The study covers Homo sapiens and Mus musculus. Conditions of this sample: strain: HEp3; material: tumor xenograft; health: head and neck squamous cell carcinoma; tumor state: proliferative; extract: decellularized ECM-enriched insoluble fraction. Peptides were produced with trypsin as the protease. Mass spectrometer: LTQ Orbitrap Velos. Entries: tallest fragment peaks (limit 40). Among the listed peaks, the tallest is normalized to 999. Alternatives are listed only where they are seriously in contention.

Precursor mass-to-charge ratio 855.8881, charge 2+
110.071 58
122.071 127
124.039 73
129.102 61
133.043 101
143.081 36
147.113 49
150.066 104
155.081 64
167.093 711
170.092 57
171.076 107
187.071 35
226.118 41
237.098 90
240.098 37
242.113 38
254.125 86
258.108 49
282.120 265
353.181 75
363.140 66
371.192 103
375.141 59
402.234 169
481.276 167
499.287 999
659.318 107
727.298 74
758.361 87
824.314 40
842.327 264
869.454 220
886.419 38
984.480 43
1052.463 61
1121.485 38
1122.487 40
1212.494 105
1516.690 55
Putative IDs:
- [Carbamidomethyl]-HSQTTDDPLC[Carbamidomethyl]PPGTK (80%)
- H[Carbamidomethyl]SQTTDDPLC[Carbamidomethyl]PPGTK (10%)
Too few site-determining ions to place the modification firmly.
Source protein: Collagen alpha-1(IV) chain (Col4a1, P02463); Position in protein: 1451-1465; Species: Mus musculus; Observed mass: 1709.762 Da
Peaks accounted for for the leading candidate:
- 110.071: H immonium
- 129.102: y1-18
- 133.043: C(cam) immonium
- 147.113: y1
- 155.081: internal PG
- 167.093: a1
- 254.125: a2
- 282.120: b2
- 353.181: internal PPGT
- 402.234: y4
- 481.276: y5-18
- 499.287: y5
- 659.318: y6
- 727.298: b6
- 824.314: b7-18
- 842.327: b7
- 869.454: y8
- 984.480: y9
- 1052.463: b9
- 1212.494: b10
- 1516.690: y14